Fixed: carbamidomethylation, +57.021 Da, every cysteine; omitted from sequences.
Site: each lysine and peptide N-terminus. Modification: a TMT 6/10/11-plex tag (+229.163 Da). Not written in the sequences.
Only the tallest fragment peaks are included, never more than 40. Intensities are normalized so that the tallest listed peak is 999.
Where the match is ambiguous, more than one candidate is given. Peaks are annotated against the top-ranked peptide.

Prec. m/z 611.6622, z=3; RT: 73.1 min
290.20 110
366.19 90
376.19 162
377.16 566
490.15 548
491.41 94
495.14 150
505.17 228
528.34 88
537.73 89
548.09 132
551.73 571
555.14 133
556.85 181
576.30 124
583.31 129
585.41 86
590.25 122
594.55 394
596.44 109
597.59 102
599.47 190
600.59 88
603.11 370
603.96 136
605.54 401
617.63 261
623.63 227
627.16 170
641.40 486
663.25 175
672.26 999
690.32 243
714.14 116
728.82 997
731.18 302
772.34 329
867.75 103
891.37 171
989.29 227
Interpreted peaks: y2 = 290.20; y3 = 377.16; y4 = 490.15; y5 = 603.11; y6 = 731.18; y6^2 = 366.19; b3 = 528.34; b4 = 627.16; b7 = 989.29; b7^2 = 495.14; b8^2 = 551.73; b10^2 = 672.26; b11^2 = 728.82; b12^2 = 772.34; b10-H2O^2 = 663.25; b5 or y6-NH3 = 714.14; parent-H2O^3 = 605.54; y5+i = 603.96
Proposed peptides:
1. IGQVSCDIQIISDR (0.99)
PTMs: only the fixed ones | Molecular formula: C74[13C]4H134N21[15N]O26S | Calculated monoisotopic mass: 1831.9665 Da | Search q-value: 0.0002 | Source protein: Plexin-D1 (Plxnd1, Q3UH93) | Taxon: Mus musculus | Precursor neutral mass: 1831.965 Da

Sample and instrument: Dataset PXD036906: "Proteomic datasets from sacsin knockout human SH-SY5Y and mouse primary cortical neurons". The sample was obtained from Mus musculus. Cleavage enzyme: trypsin. The fragmentation method was CID. Fragments were measured at unit resolution, so match them within 0.5 m/z.